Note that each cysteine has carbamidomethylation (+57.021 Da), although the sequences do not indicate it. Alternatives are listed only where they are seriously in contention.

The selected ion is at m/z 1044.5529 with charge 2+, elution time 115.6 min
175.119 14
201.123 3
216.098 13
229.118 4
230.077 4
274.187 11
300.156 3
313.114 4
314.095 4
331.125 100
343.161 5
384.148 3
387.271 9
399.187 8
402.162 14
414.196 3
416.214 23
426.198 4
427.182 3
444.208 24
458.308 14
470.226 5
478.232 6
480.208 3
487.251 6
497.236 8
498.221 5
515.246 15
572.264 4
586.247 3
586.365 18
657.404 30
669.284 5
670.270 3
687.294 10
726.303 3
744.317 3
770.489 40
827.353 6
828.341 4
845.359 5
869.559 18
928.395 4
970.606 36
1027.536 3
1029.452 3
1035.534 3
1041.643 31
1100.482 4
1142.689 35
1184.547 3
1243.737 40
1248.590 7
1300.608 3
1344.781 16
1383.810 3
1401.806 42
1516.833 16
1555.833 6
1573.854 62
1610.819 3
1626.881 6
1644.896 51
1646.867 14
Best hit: TNDIAGDGTTTATVLAQAIVR
Chance of being right: 65%
Other possibilities: TNDLAGDGTTTATVLAQAIVR - 30%
The sequence fits with Ile and with Leu.
Precursor neutral mass: 2087.091 Da
Peak identities for the first candidate: y_1 +R = 175.12, y_2 +V = 274.19, y_3 +I = 387.27, y_4 +A = 458.31, y_5 +Q = 586.37, y_6 +A = 657.40, y_7 +L = 770.49, y_8 +V = 869.56, y_9 +T = 970.61, y_10 +A = 1041.64, y_11 +T = 1142.69, y_12 +T = 1243.74, y_13 +T = 1344.78, y_14 +G = 1401.81, y_15 +D = 1516.83, y_16 +G = 1573.85, y_17 +A = 1644.90, b_2 +TN = 216.10, b_3 +D = 331.13, b_4 +I = 444.21, b_5 +A = 515.25, b_6 +G = 572.26, b_7 +D = 687.29, b_8 +G = 744.32, b_9 +T = 845.36, y_16-H2O = 1555.83, y_17-H2O = 1626.88, b_3-H2O = 313.11, b_3-NH3 = 314.10, b_4-H2O = 426.20, b_4-NH3 = 427.18, b_5-H2O = 497.24, b_5-NH3 = 498.22, b_7-H2O = 669.28, b_7-NH3 = 670.27, b_8-H2O = 726.30, b_9-H2O = 827.35, b_9-NH3 = 828.34, b_10-H2O = 928.40, b_11-H2O = 1029.45, b_12-H2O = 1100.48, b_14-H2O = 1300.61, a_4 = 416.21, a_5 = 487.25, int(TV) = 201.12, int(DI) = 229.12, int(ND) = 230.08, int(DIA) = 300.16, int(NDI) = 343.16, int(NDIA) = 414.20

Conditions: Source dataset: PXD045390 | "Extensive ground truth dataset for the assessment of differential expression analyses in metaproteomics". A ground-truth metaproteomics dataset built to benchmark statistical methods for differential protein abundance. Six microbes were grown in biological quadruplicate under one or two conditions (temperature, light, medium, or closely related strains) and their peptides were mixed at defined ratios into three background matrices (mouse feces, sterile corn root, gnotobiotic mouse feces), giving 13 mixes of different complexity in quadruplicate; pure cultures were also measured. Protein cleavage by trypsin. Instrument: Orbitrap Exploris 480, HCD.